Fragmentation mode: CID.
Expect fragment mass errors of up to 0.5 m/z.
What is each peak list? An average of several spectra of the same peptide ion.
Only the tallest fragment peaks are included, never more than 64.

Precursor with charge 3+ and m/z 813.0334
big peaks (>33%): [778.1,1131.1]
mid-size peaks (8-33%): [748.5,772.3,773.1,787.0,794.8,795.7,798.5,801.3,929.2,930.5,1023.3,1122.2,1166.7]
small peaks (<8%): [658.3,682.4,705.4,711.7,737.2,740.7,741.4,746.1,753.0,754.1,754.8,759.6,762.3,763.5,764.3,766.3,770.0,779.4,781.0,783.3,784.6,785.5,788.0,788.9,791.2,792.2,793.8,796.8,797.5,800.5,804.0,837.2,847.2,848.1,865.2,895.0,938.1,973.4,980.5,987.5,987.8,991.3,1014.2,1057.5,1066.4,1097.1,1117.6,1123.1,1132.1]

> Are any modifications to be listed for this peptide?
Yes, the peptide is modified: carbamidomethylation on C4.

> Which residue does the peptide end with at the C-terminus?
S, that is, serine.

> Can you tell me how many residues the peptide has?
It has 24 residues.

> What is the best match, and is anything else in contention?
VSDC[Carbamidomethyl]TPAMEKPVSAVTDANASEAS (99%)

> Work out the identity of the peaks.
  778.1 b15-H2O 2+
  1131.1 b22 2+
  1023.3 b20 2+
  787.0 b15 2+
  930.5 b18 2+
  1122.2 b22-H2O 2+ or y12
  1166.7 b23 2+
  764.3 y8
  991.3 b9

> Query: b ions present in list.
b9, b15, b18, b20, b22 and b23.